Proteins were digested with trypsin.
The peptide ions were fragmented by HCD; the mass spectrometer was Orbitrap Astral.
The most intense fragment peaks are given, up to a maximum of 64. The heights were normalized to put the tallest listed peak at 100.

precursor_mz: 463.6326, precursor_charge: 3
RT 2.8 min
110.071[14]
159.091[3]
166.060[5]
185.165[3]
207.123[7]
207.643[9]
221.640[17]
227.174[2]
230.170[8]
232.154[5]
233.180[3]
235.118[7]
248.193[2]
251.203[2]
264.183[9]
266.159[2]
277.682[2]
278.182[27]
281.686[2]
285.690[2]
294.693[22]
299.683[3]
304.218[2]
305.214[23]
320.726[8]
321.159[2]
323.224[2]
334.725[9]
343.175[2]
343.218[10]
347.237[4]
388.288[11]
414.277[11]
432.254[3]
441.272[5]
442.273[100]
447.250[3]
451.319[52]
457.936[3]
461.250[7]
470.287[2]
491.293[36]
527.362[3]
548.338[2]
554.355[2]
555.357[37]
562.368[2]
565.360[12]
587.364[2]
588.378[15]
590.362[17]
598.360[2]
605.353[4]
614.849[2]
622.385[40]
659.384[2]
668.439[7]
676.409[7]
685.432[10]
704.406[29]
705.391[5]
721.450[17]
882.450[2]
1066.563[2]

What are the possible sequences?
#1 [TMTpro]-HILVGNK[TMTpro], 99%

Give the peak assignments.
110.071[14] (imm. H)
159.091[3] (none)
166.060[5] (none)
185.165[3] (none)
207.123[7] (none)
207.643[9] (none)
221.640[17] (b(1)^2)
227.174[2] (internal IL)
230.170[8] (none)
232.154[5] (none)
233.180[3] (none)
235.118[7] (none)
248.193[2] (none)
251.203[2] (none)
264.183[9] (none)
266.159[2] (none)
277.682[2] (none)
278.182[27] (b(2)^2)
281.686[2] (none)
285.690[2] (none)
294.693[22] (none)
299.683[3] (none)
304.218[2] (none)
305.214[23] (whole tag)
320.726[8] (none)
321.159[2] (none)
323.224[2] (none)
334.725[9] (b(3)^2)
343.175[2] (none)
343.218[10] (none)
347.237[4] (none)
388.288[11] (none)
414.277[11] (a(1))
432.254[3] (none)
441.272[5] (none)
442.273[100] (b(1))
447.250[3] (none)
451.319[52] (y(1))
457.936[3] (none)
461.250[7] (none)
470.287[2] (none)
491.293[36] (none)
527.362[3] (a(2))
548.338[2] (y(2)-NH3)
554.355[2] (none)
555.357[37] (b(2))
562.368[2] (none)
565.360[12] (y(2))
587.364[2] (none)
588.378[15] (none)
590.362[17] (none)
598.360[2] (none)
605.353[4] (y(3)-NH3)
614.849[2] (none)
622.385[40] (y(3))
659.384[2] (none)
668.439[7] (b(3))
676.409[7] (none)
685.432[10] (none)
704.406[29] (none)
705.391[5] (none)
721.450[17] (y(4))
882.450[2] (none)
1066.563[2] (none)

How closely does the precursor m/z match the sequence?
With a calculated m/z of 463.6338, the error comes to -2.7 ppm.

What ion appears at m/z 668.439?
At m/z 668.439 the ion is b(3), which denotes the first 3 residues (HIL), charge 1+.